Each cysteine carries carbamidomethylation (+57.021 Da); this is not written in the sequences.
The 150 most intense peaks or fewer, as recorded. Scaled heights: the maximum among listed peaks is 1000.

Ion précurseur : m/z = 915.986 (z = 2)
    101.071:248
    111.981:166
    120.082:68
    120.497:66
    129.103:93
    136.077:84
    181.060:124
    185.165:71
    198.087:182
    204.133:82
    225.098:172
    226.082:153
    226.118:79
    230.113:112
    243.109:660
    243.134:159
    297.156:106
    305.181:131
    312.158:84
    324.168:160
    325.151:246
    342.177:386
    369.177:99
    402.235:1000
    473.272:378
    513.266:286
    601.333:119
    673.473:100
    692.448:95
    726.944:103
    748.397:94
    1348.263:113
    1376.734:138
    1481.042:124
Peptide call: QNVLESGIEIFAQPTGK
Reliability: 90%
Formula: C81H131N21O27; Calculated monoisotopic mass: 1829.9523 Da; Matched intensity: 68%; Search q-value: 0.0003; Protein match: Chromosome partition protein Smc (smc, S5ZNC9); Observed mass: 1829.957 Da; Order not shown by the fragments: Q1-N2, L4-I10, A12-Q13, G16-K17
Peak identities:
402.235 y_4
243.109 b_2
342.177 b_3
513.266 y_5-NH3
101.071 a_1
325.151 b_3-NH3
225.098 b_2-H2O
324.168 b_3-H2O
243.134 internal LE
226.082 b_2-NH3
305.181 y_3
601.333 y_6
297.156 internal AQP
748.397 y_7
129.103 y_1-H2O
204.133 y_2
226.118 internal QP
120.082 imm F

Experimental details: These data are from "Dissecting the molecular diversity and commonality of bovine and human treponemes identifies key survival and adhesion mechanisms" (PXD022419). Conditions of this sample: organism: Treponema pedis; material: cell pellet. The proteins had been digested by trypsin. Instrument: Q Exactive.